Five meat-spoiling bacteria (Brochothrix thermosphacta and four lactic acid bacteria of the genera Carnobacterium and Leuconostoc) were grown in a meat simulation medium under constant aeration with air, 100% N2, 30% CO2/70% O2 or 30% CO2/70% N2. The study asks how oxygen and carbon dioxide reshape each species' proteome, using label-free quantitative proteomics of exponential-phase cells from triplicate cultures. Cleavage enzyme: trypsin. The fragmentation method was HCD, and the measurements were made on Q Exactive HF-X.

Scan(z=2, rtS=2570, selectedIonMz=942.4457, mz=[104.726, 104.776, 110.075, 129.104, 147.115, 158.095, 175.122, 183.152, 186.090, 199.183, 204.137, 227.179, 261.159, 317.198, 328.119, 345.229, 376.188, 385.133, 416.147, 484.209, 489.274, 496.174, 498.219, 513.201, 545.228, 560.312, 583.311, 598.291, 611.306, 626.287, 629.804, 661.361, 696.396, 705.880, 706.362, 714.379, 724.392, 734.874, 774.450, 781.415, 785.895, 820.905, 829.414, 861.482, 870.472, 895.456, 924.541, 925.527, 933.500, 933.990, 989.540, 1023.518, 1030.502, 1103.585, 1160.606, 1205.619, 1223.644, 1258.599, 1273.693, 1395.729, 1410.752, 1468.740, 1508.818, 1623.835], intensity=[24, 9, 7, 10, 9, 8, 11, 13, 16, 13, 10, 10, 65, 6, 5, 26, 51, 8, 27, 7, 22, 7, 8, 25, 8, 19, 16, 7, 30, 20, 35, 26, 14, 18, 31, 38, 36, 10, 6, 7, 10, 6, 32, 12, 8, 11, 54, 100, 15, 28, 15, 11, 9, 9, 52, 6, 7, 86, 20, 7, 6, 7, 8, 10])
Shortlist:
1. NADDPIPMC[+57.0215]GVPYHAAR (0.99)
PTMs: carbamidomethylation on C9
Formula: C80H122N24O25S2
Calculated monoisotopic mass: 1882.8454 Da
Explained intensity: 27%
Measured neutral mass: 1882.877 Da
Stretches of unproven order: N1-A2, P7-M8, G10-V11, P12-H14
Interpreted peaks: 1258.60 y11+; 714.38 y6+; 629.80 y11++; 416.15 b4+; 513.20 b5+; 626.29 b6+; 186.09 b2+; 175.12 y1+; 734.87 y13++; 1030.50 y9+; 545.23 internal-PMC[+57.0215]GV; 870.47 y8+; 158.10 a2+; 1468.74 y13+; 598.29 a6+; 496.17 b5-NH3+; 110.08 imm H; 317.20 y3+; 328.12 internal-DDP
Apparently also in the isolation window: LISC[+57.0215]HLGNGASITAIDGGK (2+, m/z 942.50): 147.12 y1+; 204.14 y2+; 227.18 b2+; 261.16 y3+; 376.19 y4+; 489.27 y5+; 560.31 y6+; 611.31 b5+; 661.36 y7+; 724.39 b6+; 774.45 y8+; 781.42 b7+; 861.48 y9+; 895.46 b8+; 989.54 y11+; 1023.52 b10+; 1103.59 y12+; 1160.61 y13+; 1223.64 b12+; 1273.69 y14+; 1395.73 b14+; 1410.75 y15+; 1508.82 b15+; 1623.84 b16+